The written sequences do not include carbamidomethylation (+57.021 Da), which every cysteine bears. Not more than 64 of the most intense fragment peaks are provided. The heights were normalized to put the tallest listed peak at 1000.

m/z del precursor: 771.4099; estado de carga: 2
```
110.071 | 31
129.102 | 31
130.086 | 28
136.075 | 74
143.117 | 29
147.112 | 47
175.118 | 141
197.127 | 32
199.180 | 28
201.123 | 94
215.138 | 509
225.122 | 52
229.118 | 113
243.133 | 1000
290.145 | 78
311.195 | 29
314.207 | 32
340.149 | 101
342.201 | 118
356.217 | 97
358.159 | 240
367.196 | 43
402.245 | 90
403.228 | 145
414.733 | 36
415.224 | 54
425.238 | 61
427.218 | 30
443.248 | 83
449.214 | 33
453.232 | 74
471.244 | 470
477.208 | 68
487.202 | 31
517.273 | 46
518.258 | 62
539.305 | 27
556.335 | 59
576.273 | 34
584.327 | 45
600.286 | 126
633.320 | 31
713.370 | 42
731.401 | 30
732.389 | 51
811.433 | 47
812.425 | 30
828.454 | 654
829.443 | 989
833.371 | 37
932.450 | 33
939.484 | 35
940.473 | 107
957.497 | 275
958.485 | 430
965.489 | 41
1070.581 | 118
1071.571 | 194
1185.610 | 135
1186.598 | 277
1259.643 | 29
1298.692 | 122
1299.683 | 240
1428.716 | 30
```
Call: IELDIEPTIDLN[+0.9840]R - high, 90%
Modifications: deamidation on N12; Elemental formula: C67H112N16O25; Precursor error: +4.4 ppm; Matched intensity: 71%; Backbone bonds with an ion: 11 of 12; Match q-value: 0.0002
Marked peaks: 175.118 is y1; 201.123 is internal LD-CO; 215.138 is a2; 225.122 is b2-H2O; 229.118 is internal LD; 243.133 is b2; 290.145 is y2; 340.149 is internal ELD-H2O; 342.201 is internal LDI; 356.217 is b3; 358.159 is internal ELD; 403.228 is y3; 415.224 is y7++; 427.218 is internal PTID; 443.248 is a4; 453.232 is b4-H2O; 471.244 is b4; 518.258 is y4; 556.335 is a5; 584.327 is b5; 713.370 is b6; 732.389 is y6; 811.433 is y7-H2O; 812.425 is y7-NH3; 829.443 is y7; 940.473 is y8-H2O; 958.485 is y8; 1071.571 is y9; 1186.598 is y10; 1299.683 is y11; 1428.716 is y12

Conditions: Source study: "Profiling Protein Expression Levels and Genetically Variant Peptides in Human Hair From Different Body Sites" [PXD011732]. The specimen is from Homo sapiens. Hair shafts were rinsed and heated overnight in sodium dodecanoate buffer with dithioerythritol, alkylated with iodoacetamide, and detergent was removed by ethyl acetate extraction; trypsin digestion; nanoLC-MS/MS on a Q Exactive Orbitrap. For digestion, trypsin was used. Fragmentation by HCD; spectra measured on Q Exactive.